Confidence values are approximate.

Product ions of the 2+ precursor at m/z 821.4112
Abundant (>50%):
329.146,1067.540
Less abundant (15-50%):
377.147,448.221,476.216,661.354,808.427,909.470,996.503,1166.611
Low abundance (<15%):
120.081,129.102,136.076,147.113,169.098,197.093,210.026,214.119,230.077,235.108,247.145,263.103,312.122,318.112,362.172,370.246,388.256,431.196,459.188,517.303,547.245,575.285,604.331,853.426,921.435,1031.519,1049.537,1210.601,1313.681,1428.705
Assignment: VNDFVASTFGSEQLK
ID confidence: confident
Chemical formula: C73H112N18O25; Monoisotopic mass: 1640.8046 Da; Error: +2.0 ppm; Cleavages seen: 12 of 14; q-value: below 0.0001
Identified fragments:
1067.540 → y10
329.146 → b3
996.503 → y9
1166.611 → y11
476.216 → b4
377.147 → int. NDF
909.470 → y8
808.427 → y7
661.354 → y6
448.221 → a4
214.119 → b2
1428.705 → y13
1313.681 → y12
263.103 → int. DF
120.081 → immonium F
230.077 → int. ND
459.188 → b4-17
362.172 → int. DFV
1049.537 → y10-18
388.256 → y3
604.331 → y5
235.108 → int. DF-28
147.113 → y1
197.093 → b2-17
247.145 → int. FV
517.303 → y4
312.122 → b3-17
129.102 → y1-18
370.246 → y3-18
575.285 → b5

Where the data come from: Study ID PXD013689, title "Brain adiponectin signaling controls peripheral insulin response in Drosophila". Species: Drosophila melanogaster. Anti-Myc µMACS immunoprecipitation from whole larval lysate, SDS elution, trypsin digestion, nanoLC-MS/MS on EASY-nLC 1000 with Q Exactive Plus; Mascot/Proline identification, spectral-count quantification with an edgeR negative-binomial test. Sample details: material: whole larvae lysate; extract: anti-Myc immunoprecipitation. Digestion: trypsin.